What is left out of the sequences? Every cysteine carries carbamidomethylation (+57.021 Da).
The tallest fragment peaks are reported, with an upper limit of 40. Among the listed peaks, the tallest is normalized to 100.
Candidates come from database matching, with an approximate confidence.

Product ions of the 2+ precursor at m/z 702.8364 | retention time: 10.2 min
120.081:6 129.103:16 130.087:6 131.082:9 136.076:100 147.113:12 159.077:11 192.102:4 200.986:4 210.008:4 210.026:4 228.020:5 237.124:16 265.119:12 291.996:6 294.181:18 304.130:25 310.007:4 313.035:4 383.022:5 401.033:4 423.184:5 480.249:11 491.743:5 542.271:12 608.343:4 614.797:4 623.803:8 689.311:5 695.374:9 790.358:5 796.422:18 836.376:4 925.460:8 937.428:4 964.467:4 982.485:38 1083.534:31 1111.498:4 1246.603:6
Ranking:
1. GTYTGETSKGEFK	high
Calculated mass: 1403.6569 Da
Mass error: +1.0 ppm
Intensity explained: 86%
Bonds covered: 10 of 12
Measured neutral mass: 1403.658 Da
Matched peaks: Imm-F = 120.081, y1-H2O+ = 129.103, y1-NH3+ = 130.087, a2+ = 131.082, Imm-Y = 136.076, y1+ = 147.113, b2+ = 159.077, TY-CO internal = 237.124, TY internal = 265.119, y2+ = 294.181, b3-H2O+ = 304.130, b4+ = 423.184, y4+ = 480.249, y9++ = 491.743, y10++ = 542.271, y5+ = 608.343, y11-H2O++ = 614.797, y11++ = 623.803, y6+ = 695.374, y7+ = 796.422, y8+ = 925.460, y9-H2O+ = 964.467, y9+ = 982.485, y10+ = 1083.534, b11+ = 1111.498, y11+ = 1246.603

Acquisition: Protease used: trypsin. Which instrument and fragmentation? Q Exactive HF and HCD.